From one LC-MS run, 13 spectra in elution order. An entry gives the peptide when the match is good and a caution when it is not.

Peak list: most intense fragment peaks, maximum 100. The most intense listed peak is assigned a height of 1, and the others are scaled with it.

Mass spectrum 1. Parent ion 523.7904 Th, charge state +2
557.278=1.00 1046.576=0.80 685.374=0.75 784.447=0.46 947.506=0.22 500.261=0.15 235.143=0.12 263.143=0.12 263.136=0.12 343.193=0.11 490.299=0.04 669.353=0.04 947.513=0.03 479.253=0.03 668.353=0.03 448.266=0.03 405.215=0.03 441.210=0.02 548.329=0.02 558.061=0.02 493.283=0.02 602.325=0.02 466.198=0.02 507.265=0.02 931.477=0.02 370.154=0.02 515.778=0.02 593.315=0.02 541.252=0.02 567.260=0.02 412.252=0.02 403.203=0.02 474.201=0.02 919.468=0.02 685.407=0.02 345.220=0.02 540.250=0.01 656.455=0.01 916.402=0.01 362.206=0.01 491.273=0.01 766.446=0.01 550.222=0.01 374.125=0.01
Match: VYVKGPGNGR 99%
Matched peaks:
557.278  y6
1046.576  precursor
685.374  y7
784.447  y8
947.506  y9
500.261  y5
235.143  a2
263.136  b2
343.193  y7++
490.299  b4
668.353  y7-NH3
403.203  y4
540.250  y6-NH3
362.206  b3

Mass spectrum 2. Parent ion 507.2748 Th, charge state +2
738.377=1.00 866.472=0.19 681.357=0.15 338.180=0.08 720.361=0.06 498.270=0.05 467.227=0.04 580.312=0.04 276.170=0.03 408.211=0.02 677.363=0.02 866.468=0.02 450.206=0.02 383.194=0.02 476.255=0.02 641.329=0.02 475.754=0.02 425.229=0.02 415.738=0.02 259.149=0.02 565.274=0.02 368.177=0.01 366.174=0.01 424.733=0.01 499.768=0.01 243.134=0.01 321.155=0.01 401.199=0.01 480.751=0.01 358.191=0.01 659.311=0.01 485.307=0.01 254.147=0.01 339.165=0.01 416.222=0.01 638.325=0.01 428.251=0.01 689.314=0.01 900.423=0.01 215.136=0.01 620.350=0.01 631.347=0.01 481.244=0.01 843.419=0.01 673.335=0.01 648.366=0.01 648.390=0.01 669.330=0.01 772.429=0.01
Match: FKGTLEYR 99%
Matched peaks:
738.377  y6
866.472  y7
681.357  y5
338.180  y2
720.361  y6-H2O
498.270  precursor-H2O++
467.227  y3
580.312  y4
276.170  b2
425.229  y7-NH3++
424.733  y7-H2O++
243.134  int LE
321.155  y2-NH3
401.199  int GTLE

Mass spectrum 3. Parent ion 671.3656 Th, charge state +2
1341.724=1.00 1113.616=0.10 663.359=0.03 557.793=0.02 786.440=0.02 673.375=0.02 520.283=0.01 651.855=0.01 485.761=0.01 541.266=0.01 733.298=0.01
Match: LDGNRDLNVVAR 60%
Matched peaks:
1341.724  precursor
1113.616  y10
786.440  y7
520.283  y9-NH3++

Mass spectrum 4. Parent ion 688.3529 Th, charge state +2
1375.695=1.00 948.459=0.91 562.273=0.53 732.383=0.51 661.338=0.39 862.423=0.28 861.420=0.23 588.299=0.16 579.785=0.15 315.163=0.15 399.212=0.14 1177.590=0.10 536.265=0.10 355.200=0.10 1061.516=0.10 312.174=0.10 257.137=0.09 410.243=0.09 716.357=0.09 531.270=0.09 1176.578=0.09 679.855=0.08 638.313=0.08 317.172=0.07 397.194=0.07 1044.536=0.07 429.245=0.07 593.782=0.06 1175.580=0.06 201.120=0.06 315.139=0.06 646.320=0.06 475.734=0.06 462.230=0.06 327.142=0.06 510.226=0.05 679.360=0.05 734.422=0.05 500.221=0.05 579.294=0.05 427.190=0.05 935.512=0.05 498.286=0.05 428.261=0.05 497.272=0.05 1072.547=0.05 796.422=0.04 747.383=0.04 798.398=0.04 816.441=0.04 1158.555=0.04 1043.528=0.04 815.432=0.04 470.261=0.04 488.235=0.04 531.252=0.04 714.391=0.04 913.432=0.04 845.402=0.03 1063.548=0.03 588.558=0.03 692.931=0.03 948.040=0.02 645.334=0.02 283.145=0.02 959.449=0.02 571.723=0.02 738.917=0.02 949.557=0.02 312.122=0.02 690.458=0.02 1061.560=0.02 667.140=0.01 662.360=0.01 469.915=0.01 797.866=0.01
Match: TVNLSEAVYSHR 99%
Matched peaks:
1375.695  precursor
948.459  y8
562.273  y4
732.383  y6
661.338  y5
861.420  y7
588.299  y10++
579.785  y10-NH3++
315.163  b3
399.212  y3
1177.590  y10 iso2
1061.516  y9
312.174  y2
410.243  b4-H2O
531.270  y9++
1176.578  y10 iso1
679.855  precursor-H2O++ iso1
1175.580  y10
201.120  b2
679.360  precursor-H2O++
579.294  y10-H2O++
497.272  b5-H2O
796.422  b8-H2O
1158.555  y10-NH3
1043.528  y9-H2O

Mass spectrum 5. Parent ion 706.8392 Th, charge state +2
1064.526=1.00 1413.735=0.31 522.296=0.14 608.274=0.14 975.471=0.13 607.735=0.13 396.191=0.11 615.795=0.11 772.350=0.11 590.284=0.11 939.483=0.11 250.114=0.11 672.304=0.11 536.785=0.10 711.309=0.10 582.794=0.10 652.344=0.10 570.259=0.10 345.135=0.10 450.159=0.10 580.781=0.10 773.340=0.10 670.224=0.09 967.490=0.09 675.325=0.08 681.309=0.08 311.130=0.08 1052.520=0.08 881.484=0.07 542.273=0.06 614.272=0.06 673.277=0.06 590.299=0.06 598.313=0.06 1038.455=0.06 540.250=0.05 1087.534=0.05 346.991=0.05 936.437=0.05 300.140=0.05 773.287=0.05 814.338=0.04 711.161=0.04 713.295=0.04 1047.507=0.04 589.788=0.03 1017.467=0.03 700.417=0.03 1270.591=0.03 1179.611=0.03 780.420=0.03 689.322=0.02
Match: FSNPNTTEFVEK 90%
Matched peaks:
1064.526  y9
522.296  y4
580.781  y10-H2O++
967.490  y8
1038.455  b9
1047.507  y9-NH3
589.788  y10++

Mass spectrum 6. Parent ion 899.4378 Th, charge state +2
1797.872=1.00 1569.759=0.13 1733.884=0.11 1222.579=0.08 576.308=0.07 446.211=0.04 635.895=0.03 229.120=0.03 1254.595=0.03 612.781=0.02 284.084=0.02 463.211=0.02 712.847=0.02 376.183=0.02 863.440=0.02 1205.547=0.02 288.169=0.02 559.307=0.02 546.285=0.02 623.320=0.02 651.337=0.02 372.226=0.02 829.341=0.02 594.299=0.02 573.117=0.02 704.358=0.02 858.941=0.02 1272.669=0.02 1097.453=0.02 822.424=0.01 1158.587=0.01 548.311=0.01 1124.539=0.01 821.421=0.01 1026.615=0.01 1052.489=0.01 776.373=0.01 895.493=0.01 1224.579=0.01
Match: VEFSITANDKM(ox)VNDAK 90%
Matched peaks:
1797.872  precursor
1569.759  y14
1222.579  y11
576.308  b5
229.120  b2
463.211  b4
376.183  b3
1205.547  y11-NH3
546.285  y5
548.311  a5
821.421  y7
776.373  y14-H2O++

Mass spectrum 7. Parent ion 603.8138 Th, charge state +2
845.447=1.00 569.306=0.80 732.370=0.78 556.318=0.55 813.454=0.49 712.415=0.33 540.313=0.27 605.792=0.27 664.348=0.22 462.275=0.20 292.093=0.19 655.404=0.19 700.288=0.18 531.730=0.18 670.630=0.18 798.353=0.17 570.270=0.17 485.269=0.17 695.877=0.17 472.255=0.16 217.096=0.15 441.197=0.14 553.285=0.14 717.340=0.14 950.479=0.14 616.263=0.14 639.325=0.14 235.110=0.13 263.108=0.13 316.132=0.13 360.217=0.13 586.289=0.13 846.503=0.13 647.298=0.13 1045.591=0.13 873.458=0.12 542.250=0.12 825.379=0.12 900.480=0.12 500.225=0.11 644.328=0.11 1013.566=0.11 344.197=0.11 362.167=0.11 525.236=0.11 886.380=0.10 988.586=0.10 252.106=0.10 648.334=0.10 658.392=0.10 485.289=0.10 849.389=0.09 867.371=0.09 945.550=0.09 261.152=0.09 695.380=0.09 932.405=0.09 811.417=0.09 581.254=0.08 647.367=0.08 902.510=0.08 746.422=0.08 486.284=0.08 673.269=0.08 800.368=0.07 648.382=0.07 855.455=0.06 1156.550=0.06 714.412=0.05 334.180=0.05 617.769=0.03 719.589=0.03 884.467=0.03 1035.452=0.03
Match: DFVLYPNPNK 99%
Matched peaks:
845.447  y7
569.306  y5
732.370  y6
472.255  y4
235.110  a2
362.167  b3
261.152  y2
334.180  a3

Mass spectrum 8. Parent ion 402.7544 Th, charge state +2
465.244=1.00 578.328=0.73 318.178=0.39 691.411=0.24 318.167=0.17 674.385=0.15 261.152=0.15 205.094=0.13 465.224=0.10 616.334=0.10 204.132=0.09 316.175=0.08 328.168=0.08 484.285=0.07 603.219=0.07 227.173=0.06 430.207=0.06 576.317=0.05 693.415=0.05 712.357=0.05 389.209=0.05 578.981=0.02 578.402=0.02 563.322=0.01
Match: ILLFGGGK 99%
Matched peaks:
465.244  y5
578.328  y6
318.178  y4
691.411  y7
674.385  y7-NH3
261.152  y3
205.094  int FG
204.132  y2
227.173  b2

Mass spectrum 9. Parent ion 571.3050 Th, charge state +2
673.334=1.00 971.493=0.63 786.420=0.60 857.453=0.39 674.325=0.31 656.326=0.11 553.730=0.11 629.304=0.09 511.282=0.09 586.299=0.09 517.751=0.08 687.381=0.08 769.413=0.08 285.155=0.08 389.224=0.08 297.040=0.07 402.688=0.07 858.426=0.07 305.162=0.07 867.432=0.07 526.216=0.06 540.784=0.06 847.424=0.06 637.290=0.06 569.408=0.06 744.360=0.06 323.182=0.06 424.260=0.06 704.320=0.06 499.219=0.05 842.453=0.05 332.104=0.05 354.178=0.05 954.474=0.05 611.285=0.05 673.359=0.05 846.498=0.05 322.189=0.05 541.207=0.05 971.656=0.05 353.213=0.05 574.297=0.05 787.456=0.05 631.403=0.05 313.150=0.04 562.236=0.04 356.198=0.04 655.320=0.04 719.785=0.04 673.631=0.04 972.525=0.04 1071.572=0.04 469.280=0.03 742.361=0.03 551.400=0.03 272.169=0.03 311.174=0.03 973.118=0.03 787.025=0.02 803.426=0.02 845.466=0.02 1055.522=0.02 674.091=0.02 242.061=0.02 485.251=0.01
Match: AVNALSTYFR 99%
Matched peaks:
673.334  y5
971.493  y8
786.420  y6
857.453  y7
586.299  y4
285.155  b3
305.162  y2-NH3
499.219  int STYF
954.474  y8-NH3
322.189  y2
356.198  b4
655.320  y5-H2O
469.280  b5
485.251  y3

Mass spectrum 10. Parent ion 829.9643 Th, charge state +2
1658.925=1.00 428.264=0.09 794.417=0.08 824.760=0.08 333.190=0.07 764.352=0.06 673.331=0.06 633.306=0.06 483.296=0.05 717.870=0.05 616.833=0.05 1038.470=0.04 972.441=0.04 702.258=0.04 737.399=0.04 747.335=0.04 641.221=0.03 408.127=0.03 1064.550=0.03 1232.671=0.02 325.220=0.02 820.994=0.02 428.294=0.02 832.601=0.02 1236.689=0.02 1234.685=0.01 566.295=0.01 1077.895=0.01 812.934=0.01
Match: LGKQPVELSQVFSAR 60%
Matched peaks:
1658.925  precursor
794.417  y7
333.190  y3
616.833  y11++
1232.671  y11

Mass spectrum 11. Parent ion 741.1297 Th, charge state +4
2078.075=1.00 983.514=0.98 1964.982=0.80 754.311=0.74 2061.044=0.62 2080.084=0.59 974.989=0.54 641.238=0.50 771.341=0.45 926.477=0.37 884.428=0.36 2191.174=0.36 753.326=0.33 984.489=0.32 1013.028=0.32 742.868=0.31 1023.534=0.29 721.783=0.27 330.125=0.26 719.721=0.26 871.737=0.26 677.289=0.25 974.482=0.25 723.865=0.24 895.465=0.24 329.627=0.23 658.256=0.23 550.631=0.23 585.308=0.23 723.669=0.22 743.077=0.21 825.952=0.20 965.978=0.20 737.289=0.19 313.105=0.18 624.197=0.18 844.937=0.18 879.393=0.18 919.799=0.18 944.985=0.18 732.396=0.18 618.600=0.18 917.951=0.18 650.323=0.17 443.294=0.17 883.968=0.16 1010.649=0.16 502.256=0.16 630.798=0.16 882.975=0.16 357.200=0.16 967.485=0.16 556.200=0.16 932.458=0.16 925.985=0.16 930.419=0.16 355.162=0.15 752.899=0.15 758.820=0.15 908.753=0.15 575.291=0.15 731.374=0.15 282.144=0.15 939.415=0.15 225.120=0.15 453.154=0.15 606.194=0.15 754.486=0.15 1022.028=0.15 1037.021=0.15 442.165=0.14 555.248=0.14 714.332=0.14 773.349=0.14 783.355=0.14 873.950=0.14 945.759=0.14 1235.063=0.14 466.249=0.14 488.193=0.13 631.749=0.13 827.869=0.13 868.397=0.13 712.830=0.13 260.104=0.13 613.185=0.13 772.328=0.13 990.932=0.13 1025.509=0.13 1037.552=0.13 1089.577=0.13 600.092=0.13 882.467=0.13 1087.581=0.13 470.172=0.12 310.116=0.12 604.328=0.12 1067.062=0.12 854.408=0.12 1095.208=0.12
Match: GNSNNGNILINSNNGEALKELYEDKIK 90%
Matched peaks:
2078.075  y18
1964.982  y17
754.311  b8-NH3
2061.044  y18-NH3
974.989  y17-NH3++ iso1
641.238  b7-NH3
771.341  b8
884.428  b9
2191.174  y19
753.326  b8-H2O
974.482  y17-NH3++
658.256  b7
550.631  y14+++
882.975  y15++ iso1
925.985  y16++
873.950  y15-NH3++
1037.552  y8
882.467  y15++
1087.581  y19-NH3++
470.172  b5-NH3

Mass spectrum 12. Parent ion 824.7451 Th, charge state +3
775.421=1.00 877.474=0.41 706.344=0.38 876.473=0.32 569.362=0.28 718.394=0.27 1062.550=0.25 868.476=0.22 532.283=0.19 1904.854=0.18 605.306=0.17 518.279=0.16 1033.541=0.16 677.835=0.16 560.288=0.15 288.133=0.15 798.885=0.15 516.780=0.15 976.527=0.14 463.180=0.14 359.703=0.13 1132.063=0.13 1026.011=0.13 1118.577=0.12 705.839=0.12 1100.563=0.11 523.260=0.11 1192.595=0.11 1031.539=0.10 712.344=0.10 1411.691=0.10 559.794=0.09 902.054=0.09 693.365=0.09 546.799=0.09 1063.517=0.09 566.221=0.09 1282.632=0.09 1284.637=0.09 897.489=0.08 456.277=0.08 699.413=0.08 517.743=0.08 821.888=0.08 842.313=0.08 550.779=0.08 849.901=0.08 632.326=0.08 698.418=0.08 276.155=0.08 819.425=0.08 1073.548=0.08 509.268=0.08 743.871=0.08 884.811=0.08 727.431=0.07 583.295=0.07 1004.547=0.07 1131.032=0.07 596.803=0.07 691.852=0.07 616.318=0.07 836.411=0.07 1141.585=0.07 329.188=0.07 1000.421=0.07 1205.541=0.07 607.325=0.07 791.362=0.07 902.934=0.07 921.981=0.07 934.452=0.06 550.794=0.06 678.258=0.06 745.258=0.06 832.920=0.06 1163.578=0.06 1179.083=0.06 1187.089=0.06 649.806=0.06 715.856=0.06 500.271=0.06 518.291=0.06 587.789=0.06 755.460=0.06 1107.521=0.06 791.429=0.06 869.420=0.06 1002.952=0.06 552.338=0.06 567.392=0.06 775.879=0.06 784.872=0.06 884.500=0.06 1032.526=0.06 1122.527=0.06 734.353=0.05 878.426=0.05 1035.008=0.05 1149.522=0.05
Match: VLDKLPSDYSYEWTGLSLEEK 99%
Matched peaks:
775.421  y7
876.473  y8
569.362  b5
718.394  y6
1062.550  y9
868.476  b8
605.306  y5
518.279  y4
677.835  y11++
288.133  int WT
798.885  b13++
463.180  int PSDY
359.703  y6++
1026.011  b18-NH3++
1118.577  b10
705.839  b12++
1100.563  b10-H2O
523.260  y9-NH3++
1031.539  b9
712.344  y12-H2O++
559.794  b10++
566.221  int SYEW
456.277  b4
550.779  b10-H2O++
632.326  b11-H2O++
276.155  y2
934.452  b16++
1163.578  b20++
1187.089  y20++
500.271  y4-H2O
587.789  y10-NH3++
869.420  b15-NH3++
552.338  b5-NH3

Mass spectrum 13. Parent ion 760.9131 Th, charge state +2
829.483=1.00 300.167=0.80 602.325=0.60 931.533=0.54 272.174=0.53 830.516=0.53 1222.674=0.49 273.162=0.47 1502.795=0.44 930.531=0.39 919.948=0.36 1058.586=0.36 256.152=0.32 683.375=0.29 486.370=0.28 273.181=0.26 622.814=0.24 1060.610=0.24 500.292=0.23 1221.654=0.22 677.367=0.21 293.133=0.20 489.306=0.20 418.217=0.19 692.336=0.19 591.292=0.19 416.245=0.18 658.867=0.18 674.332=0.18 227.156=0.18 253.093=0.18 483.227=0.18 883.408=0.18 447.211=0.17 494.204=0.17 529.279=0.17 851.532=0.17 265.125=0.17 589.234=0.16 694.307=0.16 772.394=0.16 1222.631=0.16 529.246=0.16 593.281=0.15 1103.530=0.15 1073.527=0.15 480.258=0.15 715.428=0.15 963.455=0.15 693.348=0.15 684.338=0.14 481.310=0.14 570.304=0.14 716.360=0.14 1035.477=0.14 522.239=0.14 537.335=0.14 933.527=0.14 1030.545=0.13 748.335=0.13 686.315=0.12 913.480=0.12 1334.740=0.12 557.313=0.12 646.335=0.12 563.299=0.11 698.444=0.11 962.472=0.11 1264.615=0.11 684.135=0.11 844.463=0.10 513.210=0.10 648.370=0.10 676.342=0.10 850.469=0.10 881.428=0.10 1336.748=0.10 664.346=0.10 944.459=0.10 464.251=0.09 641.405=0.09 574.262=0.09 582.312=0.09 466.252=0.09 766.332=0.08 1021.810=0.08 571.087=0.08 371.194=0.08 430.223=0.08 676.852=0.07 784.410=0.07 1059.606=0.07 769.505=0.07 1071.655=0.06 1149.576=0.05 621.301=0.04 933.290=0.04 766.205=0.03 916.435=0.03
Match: WLYQTPMDILIK 99%
Matched peaks:
829.483  y7
300.167  b2
602.325  y10-H2O++
272.174  a2
930.531  y8
1058.586  y9
683.375  int PMDILI
486.370  y4
1221.654  y10
692.336  b5
591.292  b4
658.867  y11-H2O++
674.332  b5-H2O
1035.477  b8
1334.740  y11
563.299  a4
664.346  a5
574.262  b4-NH3

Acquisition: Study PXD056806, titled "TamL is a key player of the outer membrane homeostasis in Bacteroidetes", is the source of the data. The biological material was derived from Flavobacterium johnsoniae. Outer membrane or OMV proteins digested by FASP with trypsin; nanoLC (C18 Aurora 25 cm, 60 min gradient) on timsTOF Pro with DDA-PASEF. The sample was digested using trypsin. Measurements were performed with timsTOF Pro as the instrument.